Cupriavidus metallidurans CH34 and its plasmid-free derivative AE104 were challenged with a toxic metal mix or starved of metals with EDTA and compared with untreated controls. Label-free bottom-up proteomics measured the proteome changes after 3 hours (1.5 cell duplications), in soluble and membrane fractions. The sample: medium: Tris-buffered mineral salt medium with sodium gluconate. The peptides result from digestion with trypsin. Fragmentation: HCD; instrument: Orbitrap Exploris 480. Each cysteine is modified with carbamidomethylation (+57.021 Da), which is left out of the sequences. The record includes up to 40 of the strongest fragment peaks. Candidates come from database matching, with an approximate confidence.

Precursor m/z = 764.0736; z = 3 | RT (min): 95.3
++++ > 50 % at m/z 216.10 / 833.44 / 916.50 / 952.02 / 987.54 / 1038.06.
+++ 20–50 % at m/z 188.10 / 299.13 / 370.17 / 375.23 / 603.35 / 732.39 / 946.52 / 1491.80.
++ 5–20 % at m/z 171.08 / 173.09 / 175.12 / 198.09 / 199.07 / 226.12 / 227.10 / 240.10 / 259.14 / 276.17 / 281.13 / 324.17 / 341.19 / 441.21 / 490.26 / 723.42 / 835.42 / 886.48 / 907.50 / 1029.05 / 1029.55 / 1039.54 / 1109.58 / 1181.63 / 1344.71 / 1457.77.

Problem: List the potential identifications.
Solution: NTTAAPSRPATLYLTELDVTR (prob. 0.99)

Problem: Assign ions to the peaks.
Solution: y1 175.12, y2 276.17, y3 375.23, y4 490.26, y5 603.35, y6 732.39, y7 833.44, y8 946.52, y9 1109.58, y13 1491.80, y16^2+ 916.50, y17^2+ 952.02, y18^2+ 987.54, y19^2+ 1038.06, b2 216.10, b12 1181.63, b14 1457.77, y2-NH3 259.14, y16-H2O^2+ 907.50, y19-H2O^2+ 1029.05, y19-NH3^2+ 1029.55, b2-H2O 198.09, b2-NH3 199.07, b3-H2O 299.13, b4-H2O 370.17, b5-H2O 441.21, b16-H2O^2+ 835.42, a2 188.10, int. TA 173.09, int. PSR 341.19

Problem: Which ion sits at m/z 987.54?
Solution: What appears at m/z 987.54 is y18^2+, namely the last 18 residues (AAPSRPATLYLTELDVTR), charge 2+.

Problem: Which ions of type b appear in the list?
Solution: b2, b12 and b14.

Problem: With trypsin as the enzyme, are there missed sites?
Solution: Missed cleavages: none.